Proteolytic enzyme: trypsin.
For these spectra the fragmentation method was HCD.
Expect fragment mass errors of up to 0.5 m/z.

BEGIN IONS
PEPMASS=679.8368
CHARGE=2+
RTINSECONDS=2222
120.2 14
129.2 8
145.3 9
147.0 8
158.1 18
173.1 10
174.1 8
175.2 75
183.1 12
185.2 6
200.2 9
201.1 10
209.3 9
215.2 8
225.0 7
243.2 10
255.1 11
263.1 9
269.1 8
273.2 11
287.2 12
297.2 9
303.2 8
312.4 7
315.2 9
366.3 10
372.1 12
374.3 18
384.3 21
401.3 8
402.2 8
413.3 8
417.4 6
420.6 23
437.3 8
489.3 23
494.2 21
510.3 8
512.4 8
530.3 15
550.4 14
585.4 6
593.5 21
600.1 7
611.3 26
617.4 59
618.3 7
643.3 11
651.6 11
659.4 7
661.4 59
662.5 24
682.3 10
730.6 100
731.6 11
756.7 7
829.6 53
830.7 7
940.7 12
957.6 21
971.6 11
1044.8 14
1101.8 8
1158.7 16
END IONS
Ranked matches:
#1 EAGGSQVLQDAQR (confidence 0.99)
Mods: none; Elemental formula: C54H91N19O22; Bond coverage: 11 of 12; Protein's organism: Deinococcus radiodurans; Precursor neutral mass: 1357.659 Da; Stretches of unproven order: E1-A2
Peak identities: 158.1 y1-17 | 173.1 a2 | 175.2 y1 | 183.1 b2-18 | 201.1 b2 | 287.2 a4 | 297.2 b4-18 | 303.2 y2 | 315.2 b4 | 374.3 y3 | 384.3 b5-18 | 489.3 y4 | 512.4 b6-18 | 530.3 b6 | 611.3 b7-18 | 617.4 y5 | 618.3 y5 iso1 | 730.6 y6 | 731.6 y6 iso1 | 829.6 y7 | 830.7 y7 iso1 | 957.6 y8 | 1044.8 y9 | 1101.8 y10 | 1158.7 y11